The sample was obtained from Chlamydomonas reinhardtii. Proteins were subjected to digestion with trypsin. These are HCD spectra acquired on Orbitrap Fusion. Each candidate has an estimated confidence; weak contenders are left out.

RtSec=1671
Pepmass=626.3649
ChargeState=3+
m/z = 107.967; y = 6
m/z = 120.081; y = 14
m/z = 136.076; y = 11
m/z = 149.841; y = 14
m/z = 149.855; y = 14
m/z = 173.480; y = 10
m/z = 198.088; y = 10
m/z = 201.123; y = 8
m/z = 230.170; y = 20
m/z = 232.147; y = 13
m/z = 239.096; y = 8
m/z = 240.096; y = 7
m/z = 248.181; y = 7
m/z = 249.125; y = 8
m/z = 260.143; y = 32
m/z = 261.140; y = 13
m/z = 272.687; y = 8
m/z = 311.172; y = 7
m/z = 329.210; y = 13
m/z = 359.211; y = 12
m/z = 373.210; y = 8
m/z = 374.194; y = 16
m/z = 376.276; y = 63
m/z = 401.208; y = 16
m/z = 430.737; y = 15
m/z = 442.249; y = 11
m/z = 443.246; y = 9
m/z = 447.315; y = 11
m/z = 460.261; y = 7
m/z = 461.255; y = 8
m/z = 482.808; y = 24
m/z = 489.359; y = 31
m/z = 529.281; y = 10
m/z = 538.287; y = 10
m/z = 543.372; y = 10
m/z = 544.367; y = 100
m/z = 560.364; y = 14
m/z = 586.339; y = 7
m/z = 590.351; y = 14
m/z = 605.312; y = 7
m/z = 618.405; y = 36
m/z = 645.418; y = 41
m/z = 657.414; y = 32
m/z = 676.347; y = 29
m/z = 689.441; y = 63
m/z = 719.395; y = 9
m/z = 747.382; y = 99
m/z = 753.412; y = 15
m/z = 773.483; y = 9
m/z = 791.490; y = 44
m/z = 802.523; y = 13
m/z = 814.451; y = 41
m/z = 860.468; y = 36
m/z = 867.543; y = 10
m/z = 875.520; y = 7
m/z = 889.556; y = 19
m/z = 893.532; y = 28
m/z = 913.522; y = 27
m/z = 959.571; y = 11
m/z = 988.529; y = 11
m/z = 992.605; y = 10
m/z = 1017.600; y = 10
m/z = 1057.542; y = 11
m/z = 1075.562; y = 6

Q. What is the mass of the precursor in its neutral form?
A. 1876.073 Da. Working: subtract the proton mass 1.00728 from the m/z, then multiply by 3.

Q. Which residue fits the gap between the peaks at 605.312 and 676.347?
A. gap=71.035; residue=alanine (A); residue mass=71.037

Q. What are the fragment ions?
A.
b7: 747.382
y4: 689.441
y1: 376.276
y3: 618.405
b8: 860.468
y2: 489.359
b6: 676.347
tag ion: 230.170
y6: 889.556
y5: 802.523
b10-H2O: 1057.542
b9: 988.529
b3-H2O: 443.246
b3: 461.255
b5: 605.312
b10: 1075.562

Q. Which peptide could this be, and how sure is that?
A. [TMT6plex]-SGSSGAAIQSLAELK[TMT6plex]
ID confidence: 0.99

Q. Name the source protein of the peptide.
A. S1 motif domain-containing protein (CHLRE_10g428750v5, A0A2K3D9Q2), residues 1613 to 1627.

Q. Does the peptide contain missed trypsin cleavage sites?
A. No site was missed.

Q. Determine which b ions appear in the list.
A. b3, b5, b6, b7, b8, b9 and b10.

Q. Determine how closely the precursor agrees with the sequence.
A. The calculated m/z comes out at 626.3630, for an error of +3.1 ppm.